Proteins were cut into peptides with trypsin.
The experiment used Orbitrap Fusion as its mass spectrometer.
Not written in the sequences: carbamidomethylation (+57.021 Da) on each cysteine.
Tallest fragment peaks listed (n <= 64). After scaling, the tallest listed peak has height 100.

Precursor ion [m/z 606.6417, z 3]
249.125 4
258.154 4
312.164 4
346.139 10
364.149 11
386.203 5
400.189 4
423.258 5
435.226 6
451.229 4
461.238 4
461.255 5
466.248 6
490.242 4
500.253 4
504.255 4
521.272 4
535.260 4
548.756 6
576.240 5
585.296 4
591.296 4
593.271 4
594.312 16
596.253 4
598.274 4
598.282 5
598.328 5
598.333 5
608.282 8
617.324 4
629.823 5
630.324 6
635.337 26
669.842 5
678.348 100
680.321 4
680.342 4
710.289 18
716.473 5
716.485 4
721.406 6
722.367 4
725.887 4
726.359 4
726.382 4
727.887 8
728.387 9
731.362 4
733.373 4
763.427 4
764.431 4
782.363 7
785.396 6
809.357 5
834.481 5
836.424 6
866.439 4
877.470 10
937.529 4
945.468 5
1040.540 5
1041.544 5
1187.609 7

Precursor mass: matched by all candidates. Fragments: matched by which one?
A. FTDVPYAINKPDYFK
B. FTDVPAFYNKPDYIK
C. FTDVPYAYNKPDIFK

The answer is B, FTDVPAFYNKPDYIK.

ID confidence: 0.99
Assignments:
423.258 → y3
635.337 → y5
763.427 → y6
877.470 → y7
1040.540 → y8
1187.609 → y9
594.312 → y9++
629.823 → y10++
678.348 → y11++
727.887 → y12++
785.396 → y13++
249.125 → b2
364.149 → b3
617.324 → y5-H2O
585.296 → y9-H2O++
669.842 → y11-NH3++
346.139 → b3-H2O
593.271 → PAFYN internal
630.324 → y10++ iso1
728.387 → y12++ iso1
1041.544 → y8 iso1